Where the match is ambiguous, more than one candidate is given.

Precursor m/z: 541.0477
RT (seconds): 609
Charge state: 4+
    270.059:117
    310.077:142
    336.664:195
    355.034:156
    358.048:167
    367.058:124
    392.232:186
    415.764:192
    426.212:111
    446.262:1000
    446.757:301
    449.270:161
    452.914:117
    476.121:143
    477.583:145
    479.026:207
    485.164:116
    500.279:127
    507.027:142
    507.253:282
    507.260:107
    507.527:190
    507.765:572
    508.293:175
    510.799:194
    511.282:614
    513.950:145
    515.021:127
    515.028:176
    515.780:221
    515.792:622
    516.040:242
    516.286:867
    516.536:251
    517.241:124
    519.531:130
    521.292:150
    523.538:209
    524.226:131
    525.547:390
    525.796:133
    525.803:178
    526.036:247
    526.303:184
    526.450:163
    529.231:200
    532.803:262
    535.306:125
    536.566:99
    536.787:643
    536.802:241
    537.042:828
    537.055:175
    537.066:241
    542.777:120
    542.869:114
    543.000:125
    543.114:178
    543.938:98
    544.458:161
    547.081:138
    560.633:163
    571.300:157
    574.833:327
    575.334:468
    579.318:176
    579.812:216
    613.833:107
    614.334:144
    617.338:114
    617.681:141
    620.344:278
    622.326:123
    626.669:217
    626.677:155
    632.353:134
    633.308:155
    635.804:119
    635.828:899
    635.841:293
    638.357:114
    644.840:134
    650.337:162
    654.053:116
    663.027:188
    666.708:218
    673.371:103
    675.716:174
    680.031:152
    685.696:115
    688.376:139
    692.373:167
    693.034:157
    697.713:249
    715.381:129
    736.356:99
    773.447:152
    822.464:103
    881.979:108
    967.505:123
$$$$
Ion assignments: y5 at 622.326 | y7^2 +LR at 446.262 | y9^2 +KE at 574.833 | y10^2 +D at 632.353 | b7^2 at 392.232 | b9^2 +DD at 507.260 | b10^2 +K at 571.300 | b11^2 +E at 635.828 | b12^2 +L at 692.373 | b13^3 +R at 513.950 | precursor-17^4 at 536.787 | precursor-17^4 M+1 at 537.042
Best hit: ASQARLRDDKELRQRAFT - 90%
Formula: C90H153N33O29
Precursor error: +4.9 ppm
Matched intensity: 22%
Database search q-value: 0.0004
Protein's organism: Mus musculus

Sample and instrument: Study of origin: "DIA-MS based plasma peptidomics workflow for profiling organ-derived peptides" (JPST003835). organism=Mus musculus. Recorded for this sample: material: liver; extract: endogenous peptide extract. Enzyme field: none; sample not digested. Which instrument? timsTOF HT.